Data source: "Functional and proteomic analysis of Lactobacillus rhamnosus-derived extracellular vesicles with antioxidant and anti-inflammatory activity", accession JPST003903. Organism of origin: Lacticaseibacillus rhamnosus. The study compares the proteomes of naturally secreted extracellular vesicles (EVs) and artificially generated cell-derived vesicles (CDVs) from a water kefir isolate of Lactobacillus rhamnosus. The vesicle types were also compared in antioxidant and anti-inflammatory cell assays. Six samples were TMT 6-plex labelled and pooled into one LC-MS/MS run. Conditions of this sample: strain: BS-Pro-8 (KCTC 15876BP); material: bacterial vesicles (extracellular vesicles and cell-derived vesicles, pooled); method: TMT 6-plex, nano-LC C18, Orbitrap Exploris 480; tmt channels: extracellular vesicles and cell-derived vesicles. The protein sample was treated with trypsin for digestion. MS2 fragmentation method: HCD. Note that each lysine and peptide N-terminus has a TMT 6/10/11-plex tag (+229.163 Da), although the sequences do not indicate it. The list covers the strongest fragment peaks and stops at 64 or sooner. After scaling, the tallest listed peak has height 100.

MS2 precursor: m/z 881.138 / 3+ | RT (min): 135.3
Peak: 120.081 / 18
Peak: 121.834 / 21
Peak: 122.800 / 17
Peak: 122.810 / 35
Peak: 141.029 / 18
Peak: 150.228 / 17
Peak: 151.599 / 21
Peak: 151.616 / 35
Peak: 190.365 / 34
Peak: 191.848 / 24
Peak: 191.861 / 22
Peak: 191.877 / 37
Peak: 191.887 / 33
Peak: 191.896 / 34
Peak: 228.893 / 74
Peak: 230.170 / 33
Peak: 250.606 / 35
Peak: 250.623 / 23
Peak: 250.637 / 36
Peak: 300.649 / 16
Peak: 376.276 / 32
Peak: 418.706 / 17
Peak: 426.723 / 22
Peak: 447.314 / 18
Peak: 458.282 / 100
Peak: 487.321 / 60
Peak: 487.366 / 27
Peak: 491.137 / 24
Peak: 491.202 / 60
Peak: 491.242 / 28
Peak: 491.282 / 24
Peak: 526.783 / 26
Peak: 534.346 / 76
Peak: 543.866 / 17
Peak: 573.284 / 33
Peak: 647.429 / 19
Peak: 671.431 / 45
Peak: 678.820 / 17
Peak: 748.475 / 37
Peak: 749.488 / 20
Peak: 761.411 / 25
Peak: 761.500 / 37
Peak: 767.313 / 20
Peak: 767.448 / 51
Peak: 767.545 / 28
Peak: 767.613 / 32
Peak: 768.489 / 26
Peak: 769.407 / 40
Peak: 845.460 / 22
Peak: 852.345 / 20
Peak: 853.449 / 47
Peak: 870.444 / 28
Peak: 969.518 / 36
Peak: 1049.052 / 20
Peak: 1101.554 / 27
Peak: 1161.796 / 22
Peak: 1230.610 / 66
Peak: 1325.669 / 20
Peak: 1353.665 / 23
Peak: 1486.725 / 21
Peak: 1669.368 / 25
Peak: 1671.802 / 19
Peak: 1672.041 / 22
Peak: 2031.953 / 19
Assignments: 376.276 = y1, 534.346 = y3, 647.429 = y4, 748.475 = y5, 573.284 = b3, 769.407 = b5, 870.444 = b6, 969.518 = b7, 120.081 = immonium F, 230.170 = intact tag
Proposed peptide: NDNPVTVTFENASFQTIGTK, probable
Theoretical neutral mass: 2640.3801 Da; Matched intensity: 18%; From protein: DUF5067 domain-containing protein (E6L36_10015, A0A508YWS0); Taxon: Lacticaseibacillus rhamnosus